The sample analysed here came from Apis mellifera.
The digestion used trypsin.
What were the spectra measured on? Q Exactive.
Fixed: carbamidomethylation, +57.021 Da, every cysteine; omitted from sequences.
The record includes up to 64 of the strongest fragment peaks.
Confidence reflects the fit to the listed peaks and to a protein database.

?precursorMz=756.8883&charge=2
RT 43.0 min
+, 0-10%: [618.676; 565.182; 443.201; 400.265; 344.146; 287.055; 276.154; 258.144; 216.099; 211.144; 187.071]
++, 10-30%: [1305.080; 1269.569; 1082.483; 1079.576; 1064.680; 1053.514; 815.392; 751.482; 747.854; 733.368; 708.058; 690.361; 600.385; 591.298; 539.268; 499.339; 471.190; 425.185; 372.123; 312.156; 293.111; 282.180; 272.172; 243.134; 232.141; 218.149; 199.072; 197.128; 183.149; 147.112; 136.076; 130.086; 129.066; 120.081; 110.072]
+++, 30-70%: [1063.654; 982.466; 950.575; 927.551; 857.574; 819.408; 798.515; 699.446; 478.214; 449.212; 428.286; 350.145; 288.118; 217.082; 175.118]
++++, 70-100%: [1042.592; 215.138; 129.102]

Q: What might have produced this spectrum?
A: (pyro)-QEMVDEVVTVKPR
Certainty: near certain, 99%

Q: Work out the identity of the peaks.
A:
- y9, 1042.592
- y6, 699.446
- VTVK internal, 428.286
- y8, 927.551
- y1, 175.118
- y7, 798.515
- y5, 600.385
- b4, 471.190
- b3, 372.123
- y4, 499.339
- y2, 272.172
- VDE internal, 344.146
- y3, 400.265
Likely also present: EISEAYEVLSDEK, 2+, precursor 756.36. Ions: y1 147.112, b2 243.134, y2 276.154, y4 478.214, y5 591.298, y7 819.408, y8 982.466, y9 1053.514